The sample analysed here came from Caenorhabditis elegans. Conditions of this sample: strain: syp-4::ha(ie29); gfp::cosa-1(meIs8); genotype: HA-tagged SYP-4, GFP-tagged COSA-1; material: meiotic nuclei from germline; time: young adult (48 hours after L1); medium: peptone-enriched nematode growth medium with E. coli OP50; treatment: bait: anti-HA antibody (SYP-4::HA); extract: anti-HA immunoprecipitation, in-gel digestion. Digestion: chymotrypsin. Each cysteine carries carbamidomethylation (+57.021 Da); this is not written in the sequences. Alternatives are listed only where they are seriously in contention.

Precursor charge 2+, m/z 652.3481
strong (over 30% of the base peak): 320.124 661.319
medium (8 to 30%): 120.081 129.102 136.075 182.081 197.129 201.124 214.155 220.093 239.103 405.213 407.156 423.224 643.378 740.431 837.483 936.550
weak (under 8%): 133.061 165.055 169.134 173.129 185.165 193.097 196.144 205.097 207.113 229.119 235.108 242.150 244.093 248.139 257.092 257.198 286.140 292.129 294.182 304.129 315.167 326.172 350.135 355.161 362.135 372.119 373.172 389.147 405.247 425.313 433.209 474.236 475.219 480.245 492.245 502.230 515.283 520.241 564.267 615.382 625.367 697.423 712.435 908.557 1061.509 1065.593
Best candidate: KKGETVPPVEGY
Estimated confidence: confident
Alternative assignments: none close
Elemental formula: C59H94N14O19
Monoisotopic mass: 1302.6820 Da
Mass error: -0.2 ppm
Explained intensity: 39%
Cleavages seen: 7 of 11
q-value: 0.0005
Protein match: Dolichyl-diphosphooligosaccharide--protein glycosyltransferase 48 kDa subunit (ostb-1, P45971)
Position in protein: 292-303
Termini: one end was not made by the enzyme
Order not shown by the fragments: G3-V6
Explained peaks: 136.075: immonium Y; 182.081: y1; 239.103: y2; 257.198: b2; 286.140: internal VEG; 294.182: internal VPP; 315.167: internal KGE; 326.172: internal PVE; 350.135: y3-H2O; 423.224: internal PPVE; 480.245: internal PPVEG; 564.267: y5; 615.382: a6; 625.367: b6-H2O; 643.378: b6; 661.319: y6; 712.435: a7; 740.431: b7; 837.483: b8; 908.557: a9; 936.550: b9; 1065.593: b10